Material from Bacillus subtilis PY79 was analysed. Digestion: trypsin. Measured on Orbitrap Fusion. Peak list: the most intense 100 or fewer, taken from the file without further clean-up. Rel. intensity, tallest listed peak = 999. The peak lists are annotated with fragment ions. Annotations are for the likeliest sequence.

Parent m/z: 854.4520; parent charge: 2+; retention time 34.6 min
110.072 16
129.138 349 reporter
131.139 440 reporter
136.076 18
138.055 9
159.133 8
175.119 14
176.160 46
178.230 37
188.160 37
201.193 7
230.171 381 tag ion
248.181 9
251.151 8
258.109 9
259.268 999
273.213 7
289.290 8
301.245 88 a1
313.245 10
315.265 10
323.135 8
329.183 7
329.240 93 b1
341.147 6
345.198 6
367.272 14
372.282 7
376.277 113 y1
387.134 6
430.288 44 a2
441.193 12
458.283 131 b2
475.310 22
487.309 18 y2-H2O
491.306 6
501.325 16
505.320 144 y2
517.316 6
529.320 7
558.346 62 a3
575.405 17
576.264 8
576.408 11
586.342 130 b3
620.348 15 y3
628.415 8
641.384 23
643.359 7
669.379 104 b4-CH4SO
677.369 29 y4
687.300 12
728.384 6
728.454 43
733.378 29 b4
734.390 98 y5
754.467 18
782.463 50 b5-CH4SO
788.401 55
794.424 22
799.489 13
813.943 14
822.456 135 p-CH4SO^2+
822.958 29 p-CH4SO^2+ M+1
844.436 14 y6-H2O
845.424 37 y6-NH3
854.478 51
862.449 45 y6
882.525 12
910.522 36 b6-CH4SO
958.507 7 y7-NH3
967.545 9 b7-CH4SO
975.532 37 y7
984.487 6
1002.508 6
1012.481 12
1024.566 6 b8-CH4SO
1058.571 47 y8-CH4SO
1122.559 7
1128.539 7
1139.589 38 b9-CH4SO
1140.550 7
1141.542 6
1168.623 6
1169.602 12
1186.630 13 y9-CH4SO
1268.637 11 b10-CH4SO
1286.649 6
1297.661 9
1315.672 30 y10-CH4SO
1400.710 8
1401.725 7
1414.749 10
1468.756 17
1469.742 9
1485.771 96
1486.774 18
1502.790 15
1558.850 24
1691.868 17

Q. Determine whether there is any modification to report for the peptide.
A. Yes (a TMT 6/10/11-plex tag on the N-terminus, oxidation on M4 and a TMT 6/10/11-plex tag on K11).

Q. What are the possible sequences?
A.
* (+229.16)-VEQM(+15.99)IQGGDEK(+229.16): 99%

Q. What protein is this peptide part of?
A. Probable butyrate kinase (buk, P54532), residues 265 to 275.